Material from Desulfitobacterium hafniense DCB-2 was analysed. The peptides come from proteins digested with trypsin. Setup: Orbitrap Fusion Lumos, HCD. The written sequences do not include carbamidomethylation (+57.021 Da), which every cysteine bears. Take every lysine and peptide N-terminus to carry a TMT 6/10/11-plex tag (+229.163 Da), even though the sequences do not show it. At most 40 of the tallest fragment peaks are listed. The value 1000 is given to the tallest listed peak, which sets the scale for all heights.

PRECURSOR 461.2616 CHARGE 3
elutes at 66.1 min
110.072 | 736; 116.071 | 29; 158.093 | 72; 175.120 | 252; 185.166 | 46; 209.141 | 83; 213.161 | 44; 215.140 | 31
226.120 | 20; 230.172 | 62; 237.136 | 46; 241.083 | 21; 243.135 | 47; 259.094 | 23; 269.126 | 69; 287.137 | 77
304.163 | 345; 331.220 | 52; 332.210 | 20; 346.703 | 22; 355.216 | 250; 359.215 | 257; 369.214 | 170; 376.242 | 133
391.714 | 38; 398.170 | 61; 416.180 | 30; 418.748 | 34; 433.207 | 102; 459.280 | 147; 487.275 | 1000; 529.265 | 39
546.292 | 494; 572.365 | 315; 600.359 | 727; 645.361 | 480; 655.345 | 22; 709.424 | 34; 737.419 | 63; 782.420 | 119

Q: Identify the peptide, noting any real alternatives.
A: EQLHVLEER - near certain

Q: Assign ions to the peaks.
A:
175.120	y(1)
304.163	y(2)
433.207	y(3)
546.292	y(4)
645.361	y(5)
782.420	y(6)
391.714	y(6)²⁺
359.215	b(1)
487.275	b(2)
600.359	b(3)
737.419	b(4)
369.214	b(4)²⁺
418.748	b(5)²⁺
158.093	y(1)-NH3
287.137	y(2)-NH3
416.180	y(3)-NH3
529.265	y(4)-NH3
331.220	a(1)
459.280	a(2)
572.365	a(3)
709.424	a(4)
185.166	int. VL-CO
209.141	int. HV-CO
213.161	int. VL
215.140	int. LE-CO
237.136	int. HV
241.083	int. EE-H2O
243.135	int. LE
259.094	int. EE
110.072	imm(H)
230.172	intact tag

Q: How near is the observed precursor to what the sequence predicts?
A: Theoretical m/z 461.2594; mass error +4.7 ppm.

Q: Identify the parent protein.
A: ABC transporter related (Dhaf_2470, B8FU84), residues 97 to 105.

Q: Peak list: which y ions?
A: y1, y2, y3, y4, y5 and y6.